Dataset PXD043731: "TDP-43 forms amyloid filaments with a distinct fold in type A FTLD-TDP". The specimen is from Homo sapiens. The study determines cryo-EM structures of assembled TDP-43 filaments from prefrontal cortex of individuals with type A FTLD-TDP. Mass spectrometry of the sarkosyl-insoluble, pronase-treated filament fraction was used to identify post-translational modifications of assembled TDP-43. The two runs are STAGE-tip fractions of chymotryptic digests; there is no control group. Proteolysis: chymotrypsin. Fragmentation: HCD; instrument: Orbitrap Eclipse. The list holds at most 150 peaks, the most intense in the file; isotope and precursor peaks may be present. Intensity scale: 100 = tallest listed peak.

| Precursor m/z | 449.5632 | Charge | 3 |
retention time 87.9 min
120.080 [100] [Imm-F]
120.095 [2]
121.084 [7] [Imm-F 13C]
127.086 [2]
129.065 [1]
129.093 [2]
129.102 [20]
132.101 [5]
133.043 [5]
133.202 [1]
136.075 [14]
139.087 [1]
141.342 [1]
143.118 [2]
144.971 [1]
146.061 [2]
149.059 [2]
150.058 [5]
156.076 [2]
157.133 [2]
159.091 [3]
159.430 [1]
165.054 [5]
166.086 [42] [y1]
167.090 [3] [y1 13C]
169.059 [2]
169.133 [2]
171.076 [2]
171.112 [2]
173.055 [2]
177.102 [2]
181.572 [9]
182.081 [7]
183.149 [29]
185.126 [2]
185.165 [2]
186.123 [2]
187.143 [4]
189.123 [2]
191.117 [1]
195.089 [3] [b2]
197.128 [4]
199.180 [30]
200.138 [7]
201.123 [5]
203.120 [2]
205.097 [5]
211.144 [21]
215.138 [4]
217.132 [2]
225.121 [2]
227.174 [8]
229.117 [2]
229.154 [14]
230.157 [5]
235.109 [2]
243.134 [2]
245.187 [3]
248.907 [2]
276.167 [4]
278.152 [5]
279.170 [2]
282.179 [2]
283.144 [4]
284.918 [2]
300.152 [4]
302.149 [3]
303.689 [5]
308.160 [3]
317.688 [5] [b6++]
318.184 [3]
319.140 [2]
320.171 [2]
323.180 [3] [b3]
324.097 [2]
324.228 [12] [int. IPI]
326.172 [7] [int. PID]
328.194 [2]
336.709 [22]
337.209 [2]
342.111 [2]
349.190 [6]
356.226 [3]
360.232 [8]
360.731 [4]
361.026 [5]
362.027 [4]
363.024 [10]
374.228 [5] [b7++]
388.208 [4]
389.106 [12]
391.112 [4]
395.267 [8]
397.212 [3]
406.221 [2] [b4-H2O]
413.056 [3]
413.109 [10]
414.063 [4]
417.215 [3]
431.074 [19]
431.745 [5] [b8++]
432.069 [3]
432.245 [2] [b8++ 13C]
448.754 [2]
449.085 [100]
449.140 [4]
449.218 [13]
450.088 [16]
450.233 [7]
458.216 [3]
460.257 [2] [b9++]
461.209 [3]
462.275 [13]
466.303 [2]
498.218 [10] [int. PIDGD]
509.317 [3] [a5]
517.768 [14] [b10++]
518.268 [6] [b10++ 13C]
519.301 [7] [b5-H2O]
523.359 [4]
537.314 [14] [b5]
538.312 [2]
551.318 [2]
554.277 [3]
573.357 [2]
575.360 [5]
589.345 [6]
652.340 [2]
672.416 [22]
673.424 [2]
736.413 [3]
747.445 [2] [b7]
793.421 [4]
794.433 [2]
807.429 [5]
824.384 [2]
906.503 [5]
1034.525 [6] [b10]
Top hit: HGKTIPIDGDFF, 99%
Chemical formula: C63H91N15O18; Precursor error: +0.8 ppm; Share of listed intensity explained: 27%; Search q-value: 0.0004; Protein match: Aldehyde dehydrogenase, mitochondrial (ALDH2, P05091); Species: Homo sapiens